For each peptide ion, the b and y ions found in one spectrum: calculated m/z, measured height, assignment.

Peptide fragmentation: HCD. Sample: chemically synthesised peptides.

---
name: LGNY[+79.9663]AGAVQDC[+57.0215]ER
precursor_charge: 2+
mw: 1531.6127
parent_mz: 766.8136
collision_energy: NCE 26
m_z: [175.12,285.16,464.19,528.19,579.22,599.22,656.24,681.76,707.28,710.27,727.28,806.35,826.35,877.38,934.40,1005.44,1248.47]
RelativeIntensity: [6,6,19,39,27,31,7,16,80,34,7,49,21,17,100,59,19]
assignment: ["y1","b3","y3","b4","y4","b5","b6","y11²⁺","y5","y12²⁺","b7","y6","b8","y7","y8","y9","y10"]

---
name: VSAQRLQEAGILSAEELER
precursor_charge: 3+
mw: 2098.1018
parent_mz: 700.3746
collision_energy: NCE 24
m_z: [175.12,187.11,304.16,373.69,392.23,417.20,417.25,456.75,473.75,492.27,520.78,530.29,542.30,546.29,558.80,577.32,633.86,655.39,675.33,677.38,746.37,777.42,783.45,833.40,841.94,857.46,898.48,912.49,921.49,946.48,957.01,983.53,1000.52,1040.55,1059.57,1116.59,1153.63,1187.63,1266.72]
RelativeIntensity: [5,4,7,1,2,2,6,7,19,10,53,3,3,13,2,64,25,3,35,15,42,3,6,100,4,3,3,6,3,56,9,7,7,33,4,12,25,2,3]
assignment: ["y1","b2","y2","y6²⁺","b7²⁺","y7²⁺","y3","b8²⁺","y8²⁺","b9²⁺","b10²⁺","y9²⁺","b5","y4","y10²⁺","b11²⁺","b12²⁺","b6","y5","b13²⁺","y6","b15²⁺","b7","y7","b16²⁺","y15²⁺","b17²⁺","b8","y16²⁺","y8","y17²⁺","b9","y18²⁺","b10","y9","y10","b11","y11","b12"]

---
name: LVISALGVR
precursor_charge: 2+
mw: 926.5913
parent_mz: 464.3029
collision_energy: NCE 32
m_z: [175.12,213.16,274.19,326.24,331.21,444.29,515.33,602.36,715.45,814.51]
RelativeIntensity: [7,50,1,2,10,10,19,68,100,7]
assignment: ["y1","b2","y2","b3","y3","y4","y5","y6","y7","y8"]

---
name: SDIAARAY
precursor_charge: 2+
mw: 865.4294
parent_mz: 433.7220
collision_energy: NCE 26
m_z: [182.08,203.07,253.12,316.15,332.69,387.19,409.22,480.26,551.29,614.33,664.38,685.36,779.40]
RelativeIntensity: [4,25,2,15,18,3,5,41,100,2,29,2,3]
assignment: ["y1","b2","y2","b3","y6²⁺","b4","y3","y4","y5","b6","y6","b7","y7"]

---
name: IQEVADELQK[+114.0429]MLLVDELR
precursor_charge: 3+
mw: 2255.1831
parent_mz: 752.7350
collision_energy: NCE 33
m_z: [175.12,242.15,288.20,371.19,417.25,470.26,532.27,541.30,615.85,631.34,634.83,656.33,679.88,736.42,744.43,785.37,800.94,857.51,893.97,898.45,943.51,988.55,1008.03,1026.51,1072.06,1230.69,1268.65,1358.75,1471.83,1600.87,1715.90,1786.94]
RelativeIntensity: [15,79,23,48,29,10,62,3,9,78,3,7,6,8,100,12,3,77,10,8,6,78,9,4,1,37,2,20,8,3,2,2]
assignment: ["y1","b2","y2","b3","y3","b4","y4","b5","y9²⁺","y5","b10²⁺","b6","y10²⁺","y11²⁺","y6","b7","y12²⁺","y7","y14²⁺","b8","y15²⁺","y8","y16²⁺","b9","y17²⁺","y9","b10","y10","y11","y12","y13","y14"]

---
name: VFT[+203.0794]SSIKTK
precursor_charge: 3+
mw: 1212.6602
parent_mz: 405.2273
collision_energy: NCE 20
m_z: [147.11,247.14,376.26,484.27,489.34,557.80,576.37,663.40]
RelativeIntensity: [6,100,7,1,9,3,17,47]
assignment: ["y1","b2","y3","y7²⁺","y4","y8²⁺","y5","y6"]

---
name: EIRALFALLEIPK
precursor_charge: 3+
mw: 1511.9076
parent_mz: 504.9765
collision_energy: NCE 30
m_z: [147.11,243.13,244.17,300.19,356.73,357.25,365.72,399.24,401.23,457.78,470.27,486.29,583.36,599.38,635.90,712.46,730.42,801.46,914.55,930.57,1027.63,1156.67]
RelativeIntensity: [6,12,100,8,6,18,3,2,5,2,6,34,43,77,2,44,46,75,28,3,2,3]
assignment: ["y1","b2","y2","y5²⁺","y6²⁺","y3","b6²⁺","b3","b7²⁺","b8²⁺","b4","y4","b5","y5","y11²⁺","y6","b6","b7","b8","y8","b9","b10"]

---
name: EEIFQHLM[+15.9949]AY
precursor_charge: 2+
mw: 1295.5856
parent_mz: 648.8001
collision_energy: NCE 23
m_z: [182.08,253.12,259.09,372.18,400.15,449.23,463.22,513.24,519.24,519.76,522.74,558.26,584.28,647.30,650.30,778.36,784.36,897.45,925.42,1038.51,1044.48,1115.52]
RelativeIntensity: [50,100,57,22,18,3,17,7,3,27,21,32,3,3,27,30,6,12,87,45,51,12]
assignment: ["y1","y2","b2","b3","y3","b7²⁺","y7²⁺","y4","b4","y8²⁺","b8²⁺","b9²⁺","y9²⁺","b5","y5","y6","b6","b7","y7","y8","b8","b9"]

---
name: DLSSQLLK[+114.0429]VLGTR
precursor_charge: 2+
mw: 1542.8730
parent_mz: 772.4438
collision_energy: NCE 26
m_z: [175.12,229.12,276.17,316.15,333.19,403.18,446.27,507.33,531.24,545.34,571.36,614.87,644.33,658.39,714.93,757.41,787.48,900.56,999.55,1013.65,1098.62,1141.71,1211.70,1228.74,1268.72,1315.77,1369.77]
RelativeIntensity: [14,19,11,14,100,4,63,3,19,68,12,34,44,76,12,36,82,85,29,58,25,21,47,14,8,13,5]
assignment: ["y1","b2","y2","b3","y3","b4","y4","y8²⁺","b5","y5","y9²⁺","y10²⁺","b6","y11²⁺","y12²⁺","b7","y6","y7","b8","y8","b9","y9","b10","y10","b11","y11","b12"]

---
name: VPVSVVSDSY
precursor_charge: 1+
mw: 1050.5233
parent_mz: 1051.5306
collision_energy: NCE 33
m_z: [197.13,269.11,296.20,383.23,482.30,570.24,581.37,668.40,783.42,870.46,952.46]
RelativeIntensity: [44,11,25,96,100,6,31,6,12,8,7]
assignment: ["b2","y2","b3","b4","b5","y5","b6","b7","b8","b9","y9"]

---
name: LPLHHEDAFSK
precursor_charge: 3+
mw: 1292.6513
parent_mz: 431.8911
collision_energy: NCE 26
m_z: [147.11,211.14,234.14,381.21,417.19,452.25,457.23,485.72,542.26,567.28,590.79,696.32,833.38,970.44]
RelativeIntensity: [5,6,9,3,10,8,1,44,24,5,100,9,20,6]
assignment: ["y1","b2","y2","y3","y7²⁺","y4","b8²⁺","y8²⁺","y9²⁺","y5","y10²⁺","y6","y7","y8"]

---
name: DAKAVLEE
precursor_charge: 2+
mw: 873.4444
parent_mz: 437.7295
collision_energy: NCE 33
m_z: [148.06,187.07,243.14,277.10,315.17,386.20,390.19,485.27,598.36,688.39,727.40]
RelativeIntensity: [100,5,13,6,9,27,2,48,29,4,6]
assignment: ["y1","b2","b5²⁺","y2","b3","b4","y3","b5","b6","y6","b7"]